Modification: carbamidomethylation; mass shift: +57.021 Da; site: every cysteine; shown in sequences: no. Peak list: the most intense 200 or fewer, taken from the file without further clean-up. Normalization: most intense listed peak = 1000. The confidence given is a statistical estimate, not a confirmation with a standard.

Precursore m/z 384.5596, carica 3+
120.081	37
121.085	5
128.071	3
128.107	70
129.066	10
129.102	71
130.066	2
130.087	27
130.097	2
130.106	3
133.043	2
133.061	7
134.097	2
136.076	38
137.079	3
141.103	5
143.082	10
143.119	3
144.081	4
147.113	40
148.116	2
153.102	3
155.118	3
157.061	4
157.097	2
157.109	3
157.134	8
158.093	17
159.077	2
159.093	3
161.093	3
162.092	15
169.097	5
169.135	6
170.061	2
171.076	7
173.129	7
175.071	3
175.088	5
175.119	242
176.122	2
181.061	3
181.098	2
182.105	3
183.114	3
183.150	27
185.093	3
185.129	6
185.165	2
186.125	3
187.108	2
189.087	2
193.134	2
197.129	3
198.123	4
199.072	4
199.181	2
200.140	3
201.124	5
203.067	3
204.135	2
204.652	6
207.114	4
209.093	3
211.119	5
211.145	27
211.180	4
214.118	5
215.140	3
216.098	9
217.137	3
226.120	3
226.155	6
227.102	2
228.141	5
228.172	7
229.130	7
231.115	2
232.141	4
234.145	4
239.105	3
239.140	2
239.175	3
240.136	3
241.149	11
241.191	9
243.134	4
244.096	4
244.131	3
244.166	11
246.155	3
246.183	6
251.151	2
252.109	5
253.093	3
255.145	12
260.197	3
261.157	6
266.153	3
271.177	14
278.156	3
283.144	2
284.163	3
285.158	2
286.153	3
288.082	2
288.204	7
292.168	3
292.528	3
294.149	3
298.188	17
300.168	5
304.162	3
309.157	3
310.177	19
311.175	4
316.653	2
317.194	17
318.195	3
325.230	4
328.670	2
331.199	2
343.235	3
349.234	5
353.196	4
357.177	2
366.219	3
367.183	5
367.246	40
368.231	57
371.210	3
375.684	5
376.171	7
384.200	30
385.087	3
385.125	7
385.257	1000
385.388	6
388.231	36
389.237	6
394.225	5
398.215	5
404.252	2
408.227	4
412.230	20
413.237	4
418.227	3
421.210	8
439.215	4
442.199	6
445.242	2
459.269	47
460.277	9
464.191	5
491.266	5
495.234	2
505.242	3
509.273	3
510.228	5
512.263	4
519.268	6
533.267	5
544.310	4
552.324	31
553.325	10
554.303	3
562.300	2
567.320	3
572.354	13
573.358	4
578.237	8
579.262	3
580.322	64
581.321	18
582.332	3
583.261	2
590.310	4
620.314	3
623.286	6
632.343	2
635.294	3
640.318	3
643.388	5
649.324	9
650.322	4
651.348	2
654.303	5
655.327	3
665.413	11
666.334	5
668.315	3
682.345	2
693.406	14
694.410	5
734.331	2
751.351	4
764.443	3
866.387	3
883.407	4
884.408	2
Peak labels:
m/z 175.119: y1+
m/z 246.155: y2+
m/z 317.194: y3+
m/z 388.231: y4+
m/z 459.269: y5+
m/z 572.354: y6+
m/z 643.388: y7+
m/z 412.230: b4+
m/z 255.145: b5++
m/z 580.322: b6+
m/z 693.406: b7+
m/z 764.443: b8+
m/z 157.109: y1-H2O+
m/z 158.093: y1-NH3+
m/z 229.130: y2-NH3+
m/z 300.168: y3-NH3+
m/z 211.119: b2-NH3+
m/z 394.225: b4-H2O+
m/z 552.324: a6+
m/z 665.413: a7+
m/z 214.118: AAA internal
m/z 285.158: AAAA internal
m/z 176.122: y1+ isotope
m/z 318.195: y3+ isotope
m/z 389.237: y4+ isotope
m/z 413.237: b4+ isotope
m/z 553.325: a6+ isotope
m/z 573.358: y6+ isotope
m/z 581.321: b6+ isotope
m/z 694.410: b7+ isotope
Peptide call: ARPSPALAAAAR [very high]
Mods: none
Formula: C49H86N18O14
Calculated monoisotopic mass: 1150.6571 Da
Error: -0.1 ppm
Measured neutral mass: 1150.657 Da

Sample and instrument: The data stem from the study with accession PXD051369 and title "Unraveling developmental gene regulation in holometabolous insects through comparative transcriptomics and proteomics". The sample material stems from Bombyx mori. The sample was digested using trypsin. MS2 spectra: HCD, acquired on Orbitrap Exploris 480.